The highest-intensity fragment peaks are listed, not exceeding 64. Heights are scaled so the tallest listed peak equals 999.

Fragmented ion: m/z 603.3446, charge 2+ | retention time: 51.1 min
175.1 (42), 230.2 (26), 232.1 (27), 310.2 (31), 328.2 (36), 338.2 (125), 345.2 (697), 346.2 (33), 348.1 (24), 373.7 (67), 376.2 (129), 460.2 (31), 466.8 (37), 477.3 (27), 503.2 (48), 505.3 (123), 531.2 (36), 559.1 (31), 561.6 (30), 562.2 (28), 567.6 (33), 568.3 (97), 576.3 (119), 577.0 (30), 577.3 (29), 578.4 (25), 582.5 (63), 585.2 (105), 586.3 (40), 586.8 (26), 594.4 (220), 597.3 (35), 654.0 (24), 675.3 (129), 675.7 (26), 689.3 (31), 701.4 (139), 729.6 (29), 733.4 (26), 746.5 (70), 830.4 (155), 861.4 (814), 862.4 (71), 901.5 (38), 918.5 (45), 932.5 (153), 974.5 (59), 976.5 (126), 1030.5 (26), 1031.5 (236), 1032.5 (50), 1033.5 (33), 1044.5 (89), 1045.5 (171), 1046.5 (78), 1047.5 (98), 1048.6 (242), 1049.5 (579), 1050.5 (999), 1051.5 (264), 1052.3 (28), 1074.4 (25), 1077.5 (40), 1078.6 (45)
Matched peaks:
| m/z | ion |
|---|---|
| 175.1 | y1 |
| 328.2 | y3-NH3 |
| 345.2 | y3 |
| 376.2 | b1 |
| 460.2 | y4 |
| 477.3 | a2 |
| 505.3 | b2 |
| 531.2 | y5 |
| 576.3 | b3 |
| 594.4 | prec-H2O++ |
| 675.3 | b4 |
| 701.4 | y7 |
| 746.5 | b5 |
| 830.4 | y8 |
| 861.4 | b6 |
| 862.4 | b6 isotope |
| 932.5 | b7 |
| 1031.5 | b8 |
| 1032.5 | b8 isotope |
Matches:
  [+304.2071]-AEAVADAVR [99%]
Modified residues: a TMTpro tag on the N-terminus
Chemical formula: C45[13C]7H89N13[15N]2O17
Precursor mass error: +0.8 ppm
Bonds covered: 8 of 8
Residues whose order the peaks leave open: none

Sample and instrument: Species: Streptomyces formicae. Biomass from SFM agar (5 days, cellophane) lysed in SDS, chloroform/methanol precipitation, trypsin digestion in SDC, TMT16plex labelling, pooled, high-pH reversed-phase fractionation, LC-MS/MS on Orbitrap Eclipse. The sample: material: whole-cell biomass; medium: SFM agar; time: 5 days growth. Proteolytic enzyme: trypsin. The measurements used Orbitrap Eclipse as the mass spectrometer and CID for fragmentation. MS2 resolution: low (0.5 m/z tolerance).